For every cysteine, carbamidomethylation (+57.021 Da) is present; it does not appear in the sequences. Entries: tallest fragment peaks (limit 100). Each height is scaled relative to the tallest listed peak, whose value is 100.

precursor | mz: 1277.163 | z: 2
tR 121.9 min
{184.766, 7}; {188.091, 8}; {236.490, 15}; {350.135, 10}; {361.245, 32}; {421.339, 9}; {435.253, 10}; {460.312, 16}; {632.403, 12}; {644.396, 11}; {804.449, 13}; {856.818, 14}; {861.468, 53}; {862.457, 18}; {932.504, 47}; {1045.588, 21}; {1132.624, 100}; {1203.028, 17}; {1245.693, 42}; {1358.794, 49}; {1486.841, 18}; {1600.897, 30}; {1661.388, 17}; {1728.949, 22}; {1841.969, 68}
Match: AYDFTLNQNQLLSLAGGDTAVTIK, confident
PTMs: none
Molecular formula: C113H181N29O38
Intensity explained: 71%
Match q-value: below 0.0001
Measured neutral mass: 2552.311 Da
Peaks accounted for:
b3: 350.135
y3: 361.245
y4: 460.312
y6: 632.403
y8: 804.449
y9: 861.468
y10: 932.504
y11: 1045.588
y12: 1132.624
y13: 1245.693
y14: 1358.794
y15: 1486.841
y16: 1600.897
y17: 1728.949

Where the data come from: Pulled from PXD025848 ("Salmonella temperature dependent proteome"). Species: Salmonella enterica subsp. enterica serovar Typhimurium str. 14028S. Sample details: strain: 14028s (NCTC 12023); genotype: wild type; material: whole cell lysate; treatment: growth temperature 20 °C; medium: LB medium. Digestion was done with trypsin. Spectrometer: Q Exactive.